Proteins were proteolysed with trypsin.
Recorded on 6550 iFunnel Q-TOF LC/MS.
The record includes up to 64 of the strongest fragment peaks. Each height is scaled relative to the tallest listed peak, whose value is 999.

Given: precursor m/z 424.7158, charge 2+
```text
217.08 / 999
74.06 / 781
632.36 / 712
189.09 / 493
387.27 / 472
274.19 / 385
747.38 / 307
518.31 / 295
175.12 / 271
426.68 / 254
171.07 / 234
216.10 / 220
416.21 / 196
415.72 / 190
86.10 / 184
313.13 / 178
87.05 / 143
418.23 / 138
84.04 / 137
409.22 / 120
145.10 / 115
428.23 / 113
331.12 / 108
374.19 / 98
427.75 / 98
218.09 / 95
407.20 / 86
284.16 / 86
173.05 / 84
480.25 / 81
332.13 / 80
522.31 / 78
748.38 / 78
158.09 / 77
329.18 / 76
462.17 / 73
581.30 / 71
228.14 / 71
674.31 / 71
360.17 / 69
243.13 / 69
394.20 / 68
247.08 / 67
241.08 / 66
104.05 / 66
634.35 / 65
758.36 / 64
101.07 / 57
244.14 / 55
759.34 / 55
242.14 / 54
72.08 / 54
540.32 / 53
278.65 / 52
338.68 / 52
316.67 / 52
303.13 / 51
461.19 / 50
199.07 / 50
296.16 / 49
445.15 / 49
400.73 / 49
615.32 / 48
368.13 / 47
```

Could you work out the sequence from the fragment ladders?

In neutral form, the 2+ precursor at m/z 424.7158 has a mass of 847.417 Da.

y series read C-terminus first; origin at water plus a proton (19.018):
y1 175.12: +156.10 = R
y2 274.19: +99.07 = V
y3 387.27: +113.08 = L/I
y4 518.31: +131.04 = M
y5 632.36: +114.05 = N
y6 747.38: +115.02 = D
Last y -> MH+ (whole peptide): 101.04 = T

b ladder as read from the N-terminus, with a proton (1.007) as the base:
b2 217.08: +216.07 = maybe D + T, or E + S; order not shown
b3 331.12: +114.04 = N
b4 462.17: +131.05 = M
b6 674.31: +212.14 = maybe L/I + V; order not shown
Delta mass, final b ion to full peptide (MH+ minus water): 156.10 = R

With a calculated mass of 847.422 Da, TDNMIVR is the matched peptide. The masses do not tell L from I, so that choice is not read from the ladders.

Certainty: near certain, 99%
Fragment matches: imm. V = 72.08 | a1+ = 74.06 | imm. L/I = 86.10 | imm. N = 87.05 | imm. M = 104.05 | y1-NH3+ = 158.09 | y1+ = 175.12 | a2+ = 189.09 | b2-H2O+ = 199.07 | b2+ = 217.08 | y2+ = 274.19 | a3+ = 303.13 | b3+ = 331.12 | y6++ = 374.19 | y3+ = 387.27 | prec-H2O++ = 415.72 | prec-NH3++ = 416.21 | b4+ = 462.17 | y4+ = 518.31 | y5-NH3+ = 615.32 | y5+ = 632.36 | b6+ = 674.31 | y6+ = 747.38